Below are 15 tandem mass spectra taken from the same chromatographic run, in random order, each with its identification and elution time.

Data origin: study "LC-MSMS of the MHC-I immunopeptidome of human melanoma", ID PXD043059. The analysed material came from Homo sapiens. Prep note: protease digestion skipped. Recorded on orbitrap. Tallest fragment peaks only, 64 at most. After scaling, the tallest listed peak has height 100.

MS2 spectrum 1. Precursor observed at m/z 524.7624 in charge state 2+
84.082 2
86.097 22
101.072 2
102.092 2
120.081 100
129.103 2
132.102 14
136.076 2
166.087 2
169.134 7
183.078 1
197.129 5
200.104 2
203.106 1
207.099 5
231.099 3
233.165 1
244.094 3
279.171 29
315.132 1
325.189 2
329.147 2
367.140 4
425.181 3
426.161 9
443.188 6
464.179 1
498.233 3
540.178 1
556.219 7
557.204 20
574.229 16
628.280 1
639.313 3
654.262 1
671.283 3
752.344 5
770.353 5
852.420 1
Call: QAENMPVFL
Reliability: near certain
Ions assigned: imm. F 120.081, y2 279.171, imm. L/I 86.097, b5-NH3 557.204, b5 574.229, y1 132.102, b4-NH3 426.161, internal PV-CO 169.134, b5-H2O 556.219, b4 443.188, b7 770.353, internal PV 197.129, b7-H2O 752.344, b6 671.283, internal EN 244.094, b4-H2O 425.181, b3 329.147, a1 101.072, b2 200.104, internal AEN 315.132, b6-NH3 654.262, b2-NH3 183.078
tR = 94.6 min

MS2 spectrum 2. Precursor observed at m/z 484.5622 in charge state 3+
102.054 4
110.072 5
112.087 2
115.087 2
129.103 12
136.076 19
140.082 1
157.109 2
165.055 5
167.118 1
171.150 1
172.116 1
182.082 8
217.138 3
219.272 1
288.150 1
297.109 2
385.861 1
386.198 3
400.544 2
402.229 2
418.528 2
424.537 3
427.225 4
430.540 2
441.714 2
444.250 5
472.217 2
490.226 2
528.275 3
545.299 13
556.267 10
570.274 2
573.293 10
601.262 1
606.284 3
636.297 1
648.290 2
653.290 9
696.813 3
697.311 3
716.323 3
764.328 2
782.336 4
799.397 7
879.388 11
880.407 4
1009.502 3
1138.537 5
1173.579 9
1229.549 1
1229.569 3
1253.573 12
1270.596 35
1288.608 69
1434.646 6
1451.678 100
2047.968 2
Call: RMREPEAREDY
Reliability: near certain
Ions assigned: p 1451.678, b10 1270.596, imm. Y 136.076, a4 545.299, b10-NH3 1253.573, y7 879.388, b4-NH3 556.267, b4 573.293, y5 653.290, y1 182.082, b6 799.397, b9-NH3 1138.537, b3 444.250, b3-NH3 427.225, imm. E 102.054, y6 782.336, b8-NH3 1009.502, y10^2 648.290, y6-H2O 764.328, internal ARED 472.217, y2 297.109, imm. R-NH3 112.087, b2 288.150
tR = 28.1 min

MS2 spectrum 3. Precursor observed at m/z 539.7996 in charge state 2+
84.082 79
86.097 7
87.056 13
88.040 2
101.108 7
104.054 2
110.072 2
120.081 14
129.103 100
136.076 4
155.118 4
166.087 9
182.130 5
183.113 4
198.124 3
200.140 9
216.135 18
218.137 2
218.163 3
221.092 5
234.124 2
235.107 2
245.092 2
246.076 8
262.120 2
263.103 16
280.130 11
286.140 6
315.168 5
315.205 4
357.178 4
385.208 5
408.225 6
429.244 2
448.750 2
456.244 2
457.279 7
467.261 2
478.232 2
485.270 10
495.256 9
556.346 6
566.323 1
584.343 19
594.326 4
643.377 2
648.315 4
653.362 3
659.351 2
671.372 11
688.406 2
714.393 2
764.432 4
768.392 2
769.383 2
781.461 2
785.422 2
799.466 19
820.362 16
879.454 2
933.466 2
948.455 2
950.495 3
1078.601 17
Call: KADGIVSKNF
Reliability: near certain
Ions assigned: imm. K-NH3 84.082, b8 799.466, b6 584.343, y2-NH3 263.103, imm. F 120.081, imm. N 87.056, y2 280.130, b7 671.372, b5 485.270, b2 200.140, y4 495.256, y1 166.087, a1 101.108, a5 457.279, imm. L/I 86.097, internal DGI 286.140, y3 408.225, a6 556.346, b3 315.168, internal DGIV 385.208, b2-H2O 182.130, y5 594.326, internal ADGI 357.178, internal VSK 315.205, b2-NH3 183.113, y7 764.432, y9 950.495, b7-H2O 653.362, imm. D 88.040, y9-NH3 933.466, y2-H2O 262.120, internal VSKN 429.244, y8 879.454, b5-H2O 467.261, a7 643.377, y4-NH3 478.232, b9-NH3^2 448.750, b8-H2O 781.461, b6-H2O 566.323
tR = 42.5 min

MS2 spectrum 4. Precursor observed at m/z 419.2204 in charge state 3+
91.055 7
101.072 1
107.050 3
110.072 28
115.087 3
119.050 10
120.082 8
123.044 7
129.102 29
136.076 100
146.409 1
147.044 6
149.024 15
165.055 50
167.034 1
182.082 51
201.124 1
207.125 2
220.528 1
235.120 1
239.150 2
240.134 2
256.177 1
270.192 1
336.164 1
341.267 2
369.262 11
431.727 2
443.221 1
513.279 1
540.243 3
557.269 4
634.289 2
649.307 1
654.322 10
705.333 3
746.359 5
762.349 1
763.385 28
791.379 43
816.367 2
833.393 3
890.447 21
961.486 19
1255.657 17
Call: KQADNPHVALY
Reliability: near certain
Ions assigned: imm. Y 136.076, y1 182.082, b7 791.379, a7 763.385, imm. H 110.072, b8 890.447, b9 961.486, b6 654.322, b5 557.269, b5-NH3 540.243, internal PH-CO 207.125, b2-NH3 240.134, b2-H2O 239.150, b4 443.221, imm. Q 101.072, internal PH 235.120
tR = 45.8 min

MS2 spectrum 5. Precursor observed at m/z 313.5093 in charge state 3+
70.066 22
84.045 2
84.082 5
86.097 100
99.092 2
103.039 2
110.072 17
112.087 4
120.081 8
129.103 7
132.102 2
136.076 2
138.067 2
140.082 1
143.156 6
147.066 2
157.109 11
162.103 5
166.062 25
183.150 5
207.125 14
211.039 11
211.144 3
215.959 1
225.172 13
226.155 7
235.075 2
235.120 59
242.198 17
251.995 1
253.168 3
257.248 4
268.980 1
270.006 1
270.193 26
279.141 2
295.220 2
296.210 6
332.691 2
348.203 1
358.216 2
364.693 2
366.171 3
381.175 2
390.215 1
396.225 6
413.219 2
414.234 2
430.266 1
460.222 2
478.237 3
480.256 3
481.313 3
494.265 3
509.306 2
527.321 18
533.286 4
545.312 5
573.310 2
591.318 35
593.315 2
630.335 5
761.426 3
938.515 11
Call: LPHPKSM(ox)L
Reliability: near certain
Ions assigned: imm. L/I 86.097, y5 591.318, imm. P 70.066, y5-CH4SO 527.321, imm. H 110.072, p 938.515, a2 183.150, imm. K-NH3 84.082, b2 211.144, y3 366.171, y4 494.265, y2 279.141, y1 132.102, internal PKSM(ox) 460.222, y6-CH4SO^2 332.691, y6^2 364.693, y5-H2O 573.310, y7^2 413.219, y4-CH4SO 430.266, b3 348.203
tR = 36.9 min

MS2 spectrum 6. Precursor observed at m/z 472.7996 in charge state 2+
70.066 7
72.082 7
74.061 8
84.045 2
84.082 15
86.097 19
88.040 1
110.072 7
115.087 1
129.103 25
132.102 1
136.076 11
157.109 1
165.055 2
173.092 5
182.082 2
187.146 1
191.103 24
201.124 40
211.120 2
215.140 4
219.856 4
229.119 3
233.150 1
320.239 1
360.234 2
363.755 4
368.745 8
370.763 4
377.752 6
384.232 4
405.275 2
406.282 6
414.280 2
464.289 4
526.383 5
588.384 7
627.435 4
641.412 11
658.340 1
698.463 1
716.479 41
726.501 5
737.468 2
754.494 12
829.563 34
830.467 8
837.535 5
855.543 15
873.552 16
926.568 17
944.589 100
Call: DIKRKLTA
Reliability: near certain
Ions assigned: p 944.589, y6 716.479, a2 201.124, y7 829.563, y2 191.103, imm. L/I 86.097, imm. K-NH3 84.082, b7 855.543, b6 754.494, b5 641.412, imm. T 74.061, b6-H2O^2 368.745, y5 588.384, b6^2 377.752, y7-H2O^2 406.282, b7-H2O 837.535, a6 726.501, internal IKRK 526.383, y2-H2O 173.092, internal LT 215.140, p-NH3^2 464.289, b2 229.119, b6-NH3 737.468, y6-H2O 698.463, a1 88.040, internal LT-CO 187.146
tR = 26.0 min

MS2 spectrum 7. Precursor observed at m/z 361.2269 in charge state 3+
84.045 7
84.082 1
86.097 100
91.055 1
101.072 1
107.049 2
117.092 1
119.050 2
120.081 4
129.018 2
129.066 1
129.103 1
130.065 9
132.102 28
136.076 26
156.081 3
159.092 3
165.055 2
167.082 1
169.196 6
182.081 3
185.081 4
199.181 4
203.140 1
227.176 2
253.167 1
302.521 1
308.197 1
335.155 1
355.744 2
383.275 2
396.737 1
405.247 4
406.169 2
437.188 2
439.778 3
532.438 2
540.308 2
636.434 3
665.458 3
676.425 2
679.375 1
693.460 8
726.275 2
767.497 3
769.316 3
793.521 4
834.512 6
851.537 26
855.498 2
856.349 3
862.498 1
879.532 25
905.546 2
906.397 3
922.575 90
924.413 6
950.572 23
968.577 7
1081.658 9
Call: LLRPRGWAL
Reliability: near certain
Ions assigned: imm. L/I 86.097, a8 922.575, y1 132.102, a7 851.537, b7 879.532, b8 950.572, b6 693.460, y8 968.577, a2 199.181, a6 665.458, imm. W 159.092, b5 636.434, y7 855.498, b6-NH3 676.425, b3 383.275, b2 227.176, b7-NH3 862.498, y2 203.140
tR = 67.5 min

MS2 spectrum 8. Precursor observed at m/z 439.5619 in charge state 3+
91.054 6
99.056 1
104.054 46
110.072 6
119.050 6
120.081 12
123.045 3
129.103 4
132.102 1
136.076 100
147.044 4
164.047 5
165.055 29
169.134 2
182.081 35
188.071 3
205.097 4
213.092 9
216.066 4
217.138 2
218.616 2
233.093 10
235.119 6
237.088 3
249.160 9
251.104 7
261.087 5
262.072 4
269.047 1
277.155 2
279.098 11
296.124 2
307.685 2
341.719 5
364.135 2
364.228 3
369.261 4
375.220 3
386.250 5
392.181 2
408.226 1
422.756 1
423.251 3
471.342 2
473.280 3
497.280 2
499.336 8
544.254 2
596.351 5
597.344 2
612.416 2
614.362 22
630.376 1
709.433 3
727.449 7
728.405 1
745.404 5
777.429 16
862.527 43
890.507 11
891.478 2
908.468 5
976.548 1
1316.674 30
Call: RTKIDYLMNY
Reliability: near certain
Ions assigned: imm. Y 136.076, imm. M 104.054, y1 182.081, p 1316.674, b5 614.362, b6 777.429, b7 890.507, y2-NH3 279.098, internal YL-CO 249.160, b4 499.336, b3 386.250, b5-H2O 596.351, internal YL 277.155, a4 471.342, internal IDY 392.181, y2 296.124, b5^2 307.685
tR = 64.9 min

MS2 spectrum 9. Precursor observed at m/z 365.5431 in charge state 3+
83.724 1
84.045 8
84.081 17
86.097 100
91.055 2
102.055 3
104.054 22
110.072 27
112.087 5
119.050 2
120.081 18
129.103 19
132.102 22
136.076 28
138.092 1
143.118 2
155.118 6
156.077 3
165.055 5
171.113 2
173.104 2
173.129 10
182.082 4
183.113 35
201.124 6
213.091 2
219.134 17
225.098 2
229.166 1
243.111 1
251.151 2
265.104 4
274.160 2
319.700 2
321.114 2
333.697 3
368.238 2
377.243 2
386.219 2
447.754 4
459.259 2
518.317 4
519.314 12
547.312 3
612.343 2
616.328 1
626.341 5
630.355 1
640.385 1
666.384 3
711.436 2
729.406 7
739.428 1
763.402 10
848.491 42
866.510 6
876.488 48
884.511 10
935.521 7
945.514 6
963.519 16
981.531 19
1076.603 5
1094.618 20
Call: (pyro)-QVMKRIHSL
Reliability: near certain
Ions assigned: imm. L/I 86.097, b7 876.488, a7 848.491, a2 183.113, imm. H 110.072, y1 132.102, imm. M 104.054, p 1094.618, imm. K-NH3 84.081, y2 219.134, b8 963.519, y7 884.511, a1 84.045, a8 935.521, y2-H2O 201.124, y7-H2O 866.510, b8-H2O 945.514, b5 626.341, imm. R-NH3 112.087, internal IH 251.151, internal HS 225.098, y6-H2O^2 368.238, a6 711.436, y6^2 377.243, b6 739.428
tR = 53.9 min

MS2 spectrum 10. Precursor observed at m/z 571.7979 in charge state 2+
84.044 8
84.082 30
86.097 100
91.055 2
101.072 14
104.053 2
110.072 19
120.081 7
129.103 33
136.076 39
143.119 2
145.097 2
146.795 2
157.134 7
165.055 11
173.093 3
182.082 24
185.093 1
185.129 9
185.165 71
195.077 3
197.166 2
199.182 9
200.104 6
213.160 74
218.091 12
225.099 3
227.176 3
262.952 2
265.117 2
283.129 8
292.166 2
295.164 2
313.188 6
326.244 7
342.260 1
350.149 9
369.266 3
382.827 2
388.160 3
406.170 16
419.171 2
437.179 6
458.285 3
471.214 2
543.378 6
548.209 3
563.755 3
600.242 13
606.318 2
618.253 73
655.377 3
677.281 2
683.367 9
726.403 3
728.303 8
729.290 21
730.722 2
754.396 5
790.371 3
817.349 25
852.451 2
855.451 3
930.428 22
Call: VLIAQPDHSY
Reliability: near certain
Ions assigned: imm. L/I 86.097, b2 213.160, y5 618.253, a2 185.165, imm. Y 136.076, y7 817.349, y1 182.082, y8 930.428, y6-NH3 729.290, imm. H 110.072, y3 406.170, imm. Q 101.072, y5-H2O 600.242, internal PDH 350.149, internal LI-CO 199.182, internal IA 185.129, imm. Q-NH3 84.044, y6-H2O 728.303, internal IA-CO 157.134, b3 326.244, internal PDHS 437.179, internal IAQ 313.188, internal AQ 200.104, y3-H2O 388.160, internal HS 225.099, internal LI 227.176
tR = 55.2 min

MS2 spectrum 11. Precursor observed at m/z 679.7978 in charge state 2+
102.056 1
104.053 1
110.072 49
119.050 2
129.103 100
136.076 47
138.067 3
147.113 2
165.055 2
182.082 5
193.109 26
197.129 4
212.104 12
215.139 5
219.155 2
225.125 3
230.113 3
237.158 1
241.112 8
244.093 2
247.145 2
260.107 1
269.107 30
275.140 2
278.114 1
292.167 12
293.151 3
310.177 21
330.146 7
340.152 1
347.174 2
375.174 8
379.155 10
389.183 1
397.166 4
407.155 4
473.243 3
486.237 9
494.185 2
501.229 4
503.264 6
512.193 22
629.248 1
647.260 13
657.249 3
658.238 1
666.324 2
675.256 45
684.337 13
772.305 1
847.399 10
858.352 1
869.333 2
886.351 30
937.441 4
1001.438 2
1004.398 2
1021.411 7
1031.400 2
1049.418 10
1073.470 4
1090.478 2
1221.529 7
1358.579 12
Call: HMQDYPNYKY
Reliability: near certain
Ions assigned: imm. H 110.072, imm. Y 136.076, b5 675.256, b7 886.351, b2 269.107, b4 512.193, y2 310.177, a5 647.260, y5 684.337, y2-H2O 292.167, internal PN 212.104, p 1358.579, b3-H2O 379.155, y6 847.399, b8 1049.418, a2 241.112, y9 1221.529, internal PNYK 503.264, y1 182.082, b3 397.166, internal QDY 407.155, y8-NH3 1073.470, b5-H2O 657.249, y3 473.243, y2-NH3 293.151, internal QD 244.093, b8-H2O 1031.400, b7-NH3 869.333, y8 1090.478, b4-H2O 494.185, imm. M 104.053, b6 772.305, internal NY 278.114, internal MQ 260.107
tR = 45.1 min

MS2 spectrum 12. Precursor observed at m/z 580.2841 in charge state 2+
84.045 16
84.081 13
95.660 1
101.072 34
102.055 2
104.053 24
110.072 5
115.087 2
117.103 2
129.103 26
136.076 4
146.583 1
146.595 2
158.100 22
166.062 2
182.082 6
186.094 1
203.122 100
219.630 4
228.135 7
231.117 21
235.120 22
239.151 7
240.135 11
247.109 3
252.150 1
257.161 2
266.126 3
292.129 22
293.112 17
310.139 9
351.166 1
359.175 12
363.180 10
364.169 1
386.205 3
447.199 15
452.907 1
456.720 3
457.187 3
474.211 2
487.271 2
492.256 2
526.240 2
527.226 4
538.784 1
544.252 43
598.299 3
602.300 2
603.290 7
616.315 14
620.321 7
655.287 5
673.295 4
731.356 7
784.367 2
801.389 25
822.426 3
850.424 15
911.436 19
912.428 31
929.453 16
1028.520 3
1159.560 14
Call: MVQKEPHQY
Reliability: near certain
Ions assigned: a2 203.122, y4 544.252, imm. Q 101.072, y7-NH3 912.428, y6 801.389, imm. M 104.053, internal PH 235.120, y2-H2O 292.129, b2 231.117, y7-H2O 911.436, y2-NH3 293.112, y7 929.453, imm. E-H2O 84.045, b7 850.424, y3 447.199, p 1159.560, b5 616.315, imm. K-NH3 84.081, b3 359.175, internal PHQ 363.180, y2 310.139, internal VQ 228.135, y1 182.082, y5-H2O 655.287, imm. H 110.072, y5 673.295, imm. Y 136.076, y4-NH3 527.226, a7 822.426, internal QKE 386.205, b5-H2O 598.299, internal HQ 266.126, y7-NH3^2 456.720, y8 1028.520, internal QK 257.161, b4 487.271, y4-H2O 526.240, internal KEPH 492.256, y6-NH3 784.367, imm. E 102.055
tR = 24.9 min

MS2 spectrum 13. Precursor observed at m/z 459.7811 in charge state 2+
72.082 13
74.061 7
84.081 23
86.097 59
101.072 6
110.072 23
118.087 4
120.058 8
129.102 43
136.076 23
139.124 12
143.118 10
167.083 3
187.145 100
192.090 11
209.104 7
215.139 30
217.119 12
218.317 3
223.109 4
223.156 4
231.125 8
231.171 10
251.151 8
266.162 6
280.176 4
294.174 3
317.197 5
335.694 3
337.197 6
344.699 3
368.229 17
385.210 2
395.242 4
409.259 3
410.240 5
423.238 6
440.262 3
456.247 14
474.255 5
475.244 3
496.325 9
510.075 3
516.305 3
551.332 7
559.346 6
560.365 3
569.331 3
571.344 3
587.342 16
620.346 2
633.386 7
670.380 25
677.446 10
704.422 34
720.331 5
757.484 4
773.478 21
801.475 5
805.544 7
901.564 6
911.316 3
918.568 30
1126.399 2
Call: TLAHKHIV
Reliability: near certain
Ions assigned: a2 187.145, imm. L/I 86.097, y6 704.422, b2 215.139, b6-H2O 670.380, imm. H 110.072, imm. K-NH3 84.081, a7 773.478, y3 368.229, imm. V 72.082, y2 231.171, y4 496.325, internal HI 251.151, a1 74.061, y5 633.386, internal AH 209.104, b5 551.332, internal HK 266.162, internal AHK 337.197, b4 423.238, internal AHKH 474.255, y5^2 317.197, b7 801.475, y1 118.087, internal HI-CO 223.156, a4 395.242, y7^2 409.259, b6-H2O^2 335.694, internal HKHI 516.305, b6^2 344.699
tR = 22.0 min

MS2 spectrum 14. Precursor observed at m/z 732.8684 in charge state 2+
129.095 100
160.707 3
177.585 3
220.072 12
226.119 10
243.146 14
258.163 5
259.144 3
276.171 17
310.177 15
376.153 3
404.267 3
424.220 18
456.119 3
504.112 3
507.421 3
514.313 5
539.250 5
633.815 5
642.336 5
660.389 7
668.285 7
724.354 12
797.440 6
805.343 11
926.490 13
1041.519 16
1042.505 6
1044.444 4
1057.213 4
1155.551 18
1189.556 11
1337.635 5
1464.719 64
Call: KFKQQHEDNKY
Reliability: near certain
Ions assigned: p 1464.719, y3 424.220, b9 1155.551, b2 276.171, b8 1041.519, y2 310.177, internal NK 243.146, b7 926.490, p-NH3^2 724.354, y6 805.343, y9 1189.556, b5 660.389, y5 668.285, b6 797.440, b10^2 642.336, y4 539.250, b10-NH3^2 633.815, b2-H2O 258.163, b4-H2O 514.313, y8-NH3 1044.444, b3 404.267, b2-NH3 259.144
tR = 15.6 min

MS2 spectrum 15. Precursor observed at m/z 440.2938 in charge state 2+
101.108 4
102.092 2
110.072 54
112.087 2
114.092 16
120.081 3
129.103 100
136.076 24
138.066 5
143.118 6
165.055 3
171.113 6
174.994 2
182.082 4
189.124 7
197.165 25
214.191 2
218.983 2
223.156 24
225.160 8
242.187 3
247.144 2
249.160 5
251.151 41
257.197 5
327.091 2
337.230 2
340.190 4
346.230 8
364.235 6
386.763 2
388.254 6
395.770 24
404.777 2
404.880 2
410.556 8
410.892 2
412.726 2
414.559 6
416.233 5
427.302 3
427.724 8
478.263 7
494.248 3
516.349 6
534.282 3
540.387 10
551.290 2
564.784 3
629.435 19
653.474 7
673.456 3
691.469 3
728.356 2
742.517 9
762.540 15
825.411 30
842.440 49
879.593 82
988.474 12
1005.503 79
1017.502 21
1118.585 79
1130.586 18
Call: HLIKKAVA
Reliability: near certain
Ions assigned: imm. H 110.072, b2 251.151, b7^2 395.770, a2 223.156, y6 629.435, y7 742.517, b6^2 346.230, y2 189.124, y5 516.349, y2-H2O 171.113, b3 364.235, y4 388.254, imm. K 101.108, internal KKAV 427.302, b6-H2O 673.456, b6 691.469, b7-H2O^2 386.763, b6-H2O^2 337.230
tR = 20.2 min